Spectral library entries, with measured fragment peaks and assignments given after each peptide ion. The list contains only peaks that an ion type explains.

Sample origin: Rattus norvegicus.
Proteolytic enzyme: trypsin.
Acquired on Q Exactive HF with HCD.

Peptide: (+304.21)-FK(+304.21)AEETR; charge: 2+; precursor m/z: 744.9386
158.093[24%] = y1-NH3
175.119[99%] = y1
276.167[100%] = y2
305.214[46%] = intact tag
405.210[24%] = y3
452.283[24%] = b1
605.289[21%] = y5
Match probability: 0.99

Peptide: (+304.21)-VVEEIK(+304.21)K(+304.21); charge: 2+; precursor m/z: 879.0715
305.215[90%] = intact tag
376.288[52%] = a1
404.283[100%] = b1
451.321[73%] = y1
503.352[31%] = b2
632.395[28%] = b3
761.438[55%] = b4
874.522[24%] = b5
883.624[39%] = y2
996.709[14%] = y3
1125.748[9%] = y4
1254.794[10%] = y5
1306.826[13%] = b6
1353.860[18%] = y6
Match probability: 0.99

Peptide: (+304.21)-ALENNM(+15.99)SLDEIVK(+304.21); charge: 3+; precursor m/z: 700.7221
201.123[8%] = int SL
217.082[8%] = int DE-CO
245.077[16%] = int DE
305.214[23%] = intact tag
376.251[45%] = b1
451.319[100%] = y1
489.335[56%] = b2
550.388[95%] = y2
618.378[49%] = b3
663.472[16%] = y3
732.420[41%] = b4
829.439[10%] = b5-NH3
846.464[22%] = b5
907.542[8%] = y5
Match probability: 0.99

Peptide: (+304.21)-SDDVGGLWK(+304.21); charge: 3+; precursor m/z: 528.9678
159.092[57%] = immonium W
305.214[30%] = intact tag
310.690[20%] = y2-NH3++
451.320[100%] = y1
507.274[10%] = b2
622.300[66%] = b3
637.400[26%] = y2
778.390[14%] = b5
835.412[33%] = b6
Match probability: 0.99

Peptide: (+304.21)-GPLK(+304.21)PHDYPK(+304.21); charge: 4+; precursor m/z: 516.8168
136.076[8%] = immonium Y
274.690[13%] = y2++
305.215[42%] = intact tag
350.146[23%] = int PHD
362.236[44%] = b1
451.320[33%] = y1
502.842[100%] = b4++
544.378[13%] = a3
548.373[56%] = y2
572.374[14%] = b3
711.439[8%] = y3
Match probability: 0.99